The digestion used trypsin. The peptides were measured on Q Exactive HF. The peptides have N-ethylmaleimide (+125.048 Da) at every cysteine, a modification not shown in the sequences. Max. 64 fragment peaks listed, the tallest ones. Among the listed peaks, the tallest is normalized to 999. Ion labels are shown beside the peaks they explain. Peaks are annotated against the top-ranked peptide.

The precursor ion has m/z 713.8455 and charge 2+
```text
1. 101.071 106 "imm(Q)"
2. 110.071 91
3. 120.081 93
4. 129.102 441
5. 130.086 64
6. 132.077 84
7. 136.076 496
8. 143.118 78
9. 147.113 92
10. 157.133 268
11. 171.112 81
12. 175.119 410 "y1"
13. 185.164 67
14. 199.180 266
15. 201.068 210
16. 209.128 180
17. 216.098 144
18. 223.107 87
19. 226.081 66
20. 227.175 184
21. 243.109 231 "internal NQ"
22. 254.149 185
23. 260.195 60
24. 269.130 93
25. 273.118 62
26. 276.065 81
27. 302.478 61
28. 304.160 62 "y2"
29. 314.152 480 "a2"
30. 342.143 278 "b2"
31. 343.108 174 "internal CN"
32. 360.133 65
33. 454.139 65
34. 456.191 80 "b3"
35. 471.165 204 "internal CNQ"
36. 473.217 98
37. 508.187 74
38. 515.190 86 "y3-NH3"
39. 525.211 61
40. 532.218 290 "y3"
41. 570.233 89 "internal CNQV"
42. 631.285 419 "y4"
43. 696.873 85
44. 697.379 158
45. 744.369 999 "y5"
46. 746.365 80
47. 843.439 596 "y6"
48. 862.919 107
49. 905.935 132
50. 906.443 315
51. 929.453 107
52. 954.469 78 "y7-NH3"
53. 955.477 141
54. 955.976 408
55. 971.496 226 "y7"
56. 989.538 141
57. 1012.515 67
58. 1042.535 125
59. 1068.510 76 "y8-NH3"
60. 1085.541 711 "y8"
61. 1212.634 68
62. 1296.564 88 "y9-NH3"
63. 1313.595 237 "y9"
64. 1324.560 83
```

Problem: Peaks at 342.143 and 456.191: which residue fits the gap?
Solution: The gap is 114.048, which matches asparagine (N), residue mass 114.043.

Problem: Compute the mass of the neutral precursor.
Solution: 1425.676 Da, which is the difference m/z − 1.00728 multiplied by 2.

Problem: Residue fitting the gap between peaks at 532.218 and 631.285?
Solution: The residue mass of valine (V) is 99.068, which matches the gap of 99.067.

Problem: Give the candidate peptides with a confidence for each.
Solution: ICNQVLVCER
Conf.: very strong
Probable co-eluting peptide: NTGIICTIGPASR [z=2] - b2 216.098, b3 273.118, y8 929.453, y9 1042.535, y11 1212.634